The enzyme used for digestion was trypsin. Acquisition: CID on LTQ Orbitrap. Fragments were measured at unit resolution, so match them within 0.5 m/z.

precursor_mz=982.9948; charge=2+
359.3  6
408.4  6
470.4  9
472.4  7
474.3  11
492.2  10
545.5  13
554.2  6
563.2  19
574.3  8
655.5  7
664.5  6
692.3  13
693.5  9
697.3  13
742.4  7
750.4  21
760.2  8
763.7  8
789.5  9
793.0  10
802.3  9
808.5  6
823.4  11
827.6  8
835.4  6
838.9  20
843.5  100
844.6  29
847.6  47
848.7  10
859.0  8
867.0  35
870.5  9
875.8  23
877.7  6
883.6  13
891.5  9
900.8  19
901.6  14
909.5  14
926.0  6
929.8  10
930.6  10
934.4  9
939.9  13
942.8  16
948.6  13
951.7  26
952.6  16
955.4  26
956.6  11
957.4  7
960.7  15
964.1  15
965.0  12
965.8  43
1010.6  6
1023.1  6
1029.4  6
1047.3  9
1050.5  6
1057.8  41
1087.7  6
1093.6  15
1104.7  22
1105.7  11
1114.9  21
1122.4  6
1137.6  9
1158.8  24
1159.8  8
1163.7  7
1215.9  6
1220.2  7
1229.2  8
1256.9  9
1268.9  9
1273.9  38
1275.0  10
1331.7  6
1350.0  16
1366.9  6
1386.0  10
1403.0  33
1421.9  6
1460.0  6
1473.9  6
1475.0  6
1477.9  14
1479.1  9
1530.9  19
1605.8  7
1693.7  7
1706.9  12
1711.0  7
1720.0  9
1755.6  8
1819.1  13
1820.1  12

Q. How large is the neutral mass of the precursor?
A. A neutral mass of 1963.975 Da follows from (m/z − 1.00728) × 2.

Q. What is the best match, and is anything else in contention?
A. GVDYGAEDTTINLQELVK
Conf.: 0.99

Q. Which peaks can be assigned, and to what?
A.
359.3 → y3+
470.4 → y4-H2O+
474.3 → b5-H2O+
492.2 → b5+
545.5 → b6-H2O+
563.2 → b6+
664.5 → a7+
692.3 → b7+
789.5 → b8-H2O+
843.5 → y7+
844.6 → y7+ 13C
847.6 → y15++
1057.8 → y9+
1104.7 → b11-H2O+
1105.7 → b11-H2O+ 13C
1158.8 → y10+
1159.8 → y10+ 13C
1256.9 → y11-NH3+
1273.9 → y11+
1275.0 → y11+ 13C
1331.7 → b13-H2O+
1403.0 → y12+
1473.9 → y13+
1475.0 → y13+ 13C
1477.9 → b14+
1530.9 → y14+
1720.0 → b16+
1819.1 → b17+
1820.1 → b17+ 13C

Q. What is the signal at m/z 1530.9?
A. That's y14+ at m/z 1530.9, in other words the last 14 residues (GAEDTTINLQELVK), charge 1+.

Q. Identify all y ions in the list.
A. y3, y7, y9, y10, y11, y12, y13, y14 and y15.

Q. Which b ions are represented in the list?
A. b5, b6, b7, b14, b16 and b17.

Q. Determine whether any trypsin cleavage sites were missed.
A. Zero missed sites.